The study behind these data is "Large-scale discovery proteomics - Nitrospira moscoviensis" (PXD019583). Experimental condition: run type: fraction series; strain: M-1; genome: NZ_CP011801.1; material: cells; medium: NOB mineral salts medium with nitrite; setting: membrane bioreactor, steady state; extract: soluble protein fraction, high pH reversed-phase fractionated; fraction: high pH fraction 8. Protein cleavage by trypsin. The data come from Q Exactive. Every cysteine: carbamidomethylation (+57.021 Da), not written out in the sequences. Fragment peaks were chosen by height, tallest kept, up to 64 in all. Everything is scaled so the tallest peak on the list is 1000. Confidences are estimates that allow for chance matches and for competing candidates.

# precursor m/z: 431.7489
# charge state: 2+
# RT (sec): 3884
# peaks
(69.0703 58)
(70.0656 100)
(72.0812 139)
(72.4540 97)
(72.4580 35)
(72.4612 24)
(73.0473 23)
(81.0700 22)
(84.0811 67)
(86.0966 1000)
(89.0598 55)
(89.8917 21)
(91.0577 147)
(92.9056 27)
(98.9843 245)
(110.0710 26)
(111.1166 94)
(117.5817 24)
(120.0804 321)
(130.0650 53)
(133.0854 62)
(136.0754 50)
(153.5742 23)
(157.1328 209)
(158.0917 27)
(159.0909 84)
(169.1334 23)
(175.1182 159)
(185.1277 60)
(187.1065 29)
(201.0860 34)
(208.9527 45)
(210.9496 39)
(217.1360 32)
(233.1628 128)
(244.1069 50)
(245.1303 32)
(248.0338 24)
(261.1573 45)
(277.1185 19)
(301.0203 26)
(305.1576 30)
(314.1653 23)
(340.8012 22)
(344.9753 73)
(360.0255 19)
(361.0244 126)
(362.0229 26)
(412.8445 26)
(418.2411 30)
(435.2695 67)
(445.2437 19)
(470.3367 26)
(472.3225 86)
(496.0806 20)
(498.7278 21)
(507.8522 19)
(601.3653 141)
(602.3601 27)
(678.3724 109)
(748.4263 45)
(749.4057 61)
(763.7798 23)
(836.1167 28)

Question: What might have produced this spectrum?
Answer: LAGWIFR
Certainty: strong

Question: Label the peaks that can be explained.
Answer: 86.0966 -> immonium L/I | 120.0804 -> immonium F | 157.1328 -> a2 | 175.1182 -> y1 | 233.1628 -> internal IF-CO | 678.3724 -> y5 | 159.0909 -> immonium W | 435.2695 -> y3 | 749.4057 -> y6 | 185.1277 -> b2 | 244.1069 -> internal GW | 261.1573 -> internal IF | 418.2411 -> y3-NH3 | 305.1576 -> y2-NH3 | 158.0917 -> y1-NH3

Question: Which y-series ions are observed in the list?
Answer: y1, y3, y5 and y6.

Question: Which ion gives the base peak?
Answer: It is immonium L/I at m/z 86.0966: the immonium ion of leucine or isoleucine.

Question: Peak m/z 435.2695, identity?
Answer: Peak m/z 435.2695 -> y3: the last 3 residues (IFR), charge 1+.

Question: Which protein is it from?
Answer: D-lactate dehydrogenase (cytochrome) (NITMOv2_1866, A0A0K2GBE0), residues 634 to 640.